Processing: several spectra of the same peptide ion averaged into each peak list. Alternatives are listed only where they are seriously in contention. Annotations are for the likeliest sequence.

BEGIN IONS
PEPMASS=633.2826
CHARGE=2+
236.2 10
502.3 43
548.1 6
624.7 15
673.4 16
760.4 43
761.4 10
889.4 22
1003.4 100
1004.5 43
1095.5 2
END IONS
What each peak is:
* 673.4 = y5+
* 760.4 = y6+
* 889.4 = y7+
* 1003.4 = y8+
* 502.3 = y8++
* 761.4 = y6+ iso1
* 1004.5 = y8+ iso1
Peptide: YVNESTHEMR (90%)
Mods: none
Elemental formula: C52H80N16O19S
Calculated mass: 1264.5506 Da
Residues whose order the peaks leave open: Y1-V2, T6-R10

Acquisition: The origin of the sample is Escherichia coli. Ion dissociation was performed by HCD. MS2 resolution: low (0.5 m/z tolerance).